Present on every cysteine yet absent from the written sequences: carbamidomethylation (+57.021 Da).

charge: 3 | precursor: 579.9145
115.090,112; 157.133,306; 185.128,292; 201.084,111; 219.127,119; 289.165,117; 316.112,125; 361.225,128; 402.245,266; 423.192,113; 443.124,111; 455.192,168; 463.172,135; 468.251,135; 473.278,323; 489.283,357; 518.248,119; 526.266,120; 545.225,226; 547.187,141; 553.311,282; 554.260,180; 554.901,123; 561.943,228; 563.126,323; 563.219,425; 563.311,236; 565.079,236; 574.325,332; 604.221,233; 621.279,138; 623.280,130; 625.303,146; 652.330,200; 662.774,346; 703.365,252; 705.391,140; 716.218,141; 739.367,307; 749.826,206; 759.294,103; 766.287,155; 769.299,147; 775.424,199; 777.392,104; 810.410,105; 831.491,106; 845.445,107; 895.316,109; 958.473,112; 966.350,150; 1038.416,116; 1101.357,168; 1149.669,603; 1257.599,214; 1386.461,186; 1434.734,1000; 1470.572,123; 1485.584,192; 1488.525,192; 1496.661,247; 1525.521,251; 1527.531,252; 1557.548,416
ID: (+28.03)-EAEDMCEAAETALNR 40%
Observed mass: 1736.722 Da
Fragment assignments:
402.245,y3
473.278,y4
574.325,y5
604.221,b5
703.365,y6
845.445,y8

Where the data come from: The sample analysed here came from Gossypium hirsutum. Sample conditions: material: cottonseed meal protein isolate; treatment: gossypol removal (phosphoric acid in ethanol). Proteins were cut into peptides with trypsin. These spectra were measured on TripleTOF 6600.